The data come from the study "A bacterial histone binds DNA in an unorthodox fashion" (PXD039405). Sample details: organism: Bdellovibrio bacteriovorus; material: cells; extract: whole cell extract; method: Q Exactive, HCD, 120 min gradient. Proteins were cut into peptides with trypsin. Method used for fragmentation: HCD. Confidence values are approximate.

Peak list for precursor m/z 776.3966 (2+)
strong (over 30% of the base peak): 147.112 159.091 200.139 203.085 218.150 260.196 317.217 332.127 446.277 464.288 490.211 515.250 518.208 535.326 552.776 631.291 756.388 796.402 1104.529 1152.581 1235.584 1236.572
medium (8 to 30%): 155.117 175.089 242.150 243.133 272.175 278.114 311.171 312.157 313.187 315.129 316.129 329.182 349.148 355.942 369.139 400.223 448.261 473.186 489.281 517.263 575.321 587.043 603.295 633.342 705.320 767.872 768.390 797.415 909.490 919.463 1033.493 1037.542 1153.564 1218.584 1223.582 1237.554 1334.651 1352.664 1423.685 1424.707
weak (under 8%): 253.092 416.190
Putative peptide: KAEADQIYNAMVAK
Conf.: almost certain, 99%
Could also be: -
Modifications: none; Formula: C67H110N18O22S; Precursor error: +1.5 ppm; Bonds covered: 13 of 13; Order taken from the database: none
Fragment assignments: y1 147.112, internal AM-CO 175.089, b2 200.139, internal AM 203.085, y2 218.150, internal QI 242.150, internal YN 278.114, b3-H2O 311.171, b3-NH3 312.157, internal ADQ 315.129, y3 317.217, b3 329.182, internal YNA 349.148, b4 400.223, y4 448.261, b5 515.250, b10²⁺ 552.776, y11-H2O²⁺ 603.295, y6 633.342, b7 756.388, precursor-NH3²⁺ 767.872, y7 796.402, y8 909.490, b8 919.463, b9 1033.493, y9 1037.542, b10 1104.529, y10 1152.581, b11 1235.584, b12 1334.651, y12 1352.664, y13 1423.685